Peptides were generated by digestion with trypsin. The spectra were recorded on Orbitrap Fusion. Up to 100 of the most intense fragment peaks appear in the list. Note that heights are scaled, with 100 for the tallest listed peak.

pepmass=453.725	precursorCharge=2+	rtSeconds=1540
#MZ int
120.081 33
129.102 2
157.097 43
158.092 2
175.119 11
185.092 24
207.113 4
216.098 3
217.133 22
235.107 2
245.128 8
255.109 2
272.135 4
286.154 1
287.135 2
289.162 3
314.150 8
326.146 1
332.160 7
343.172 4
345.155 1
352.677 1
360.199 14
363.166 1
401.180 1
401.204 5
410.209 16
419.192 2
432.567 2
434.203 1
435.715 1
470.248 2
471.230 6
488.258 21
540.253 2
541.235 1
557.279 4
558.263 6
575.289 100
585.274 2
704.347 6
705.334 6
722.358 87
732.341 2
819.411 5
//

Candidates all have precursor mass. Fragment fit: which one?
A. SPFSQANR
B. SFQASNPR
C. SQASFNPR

It is A, SPFSQANR.

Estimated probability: 99%
Explained peaks: 120.081 [imm. F]; 157.097 [a2]; 158.092 [y1-NH3]; 175.119 [y1]; 185.092 [b2]; 207.113 [int(FS-CO)]; 216.098 [int(SQ)]; 217.133 [int(PF-CO)]; 235.107 [int(FS)]; 245.128 [int(PF)]; 272.135 [y2-NH3]; 287.135 [int(SQA)]; 289.162 [y2]; 314.150 [b3-H2O]; 332.160 [b3]; 343.172 [y3-NH3]; 345.155 [int(FSQ-H2O)]; 352.677 [y6-H2O++]; 360.199 [y3]; 363.166 [int(FSQ)]; 401.180 [b4-H2O]; 401.204 [y7-H2O++]; 410.209 [y7++]; 419.192 [b4]; 434.203 [int(FSQA)]; 470.248 [y4-H2O]; 471.230 [y4-NH3]; 488.258 [y4]; 557.279 [y5-H2O]; 558.263 [y5-NH3]; 575.289 [y5]; 704.347 [y6-H2O]; 705.334 [y6-NH3]; 722.358 [y6]; 819.411 [y7]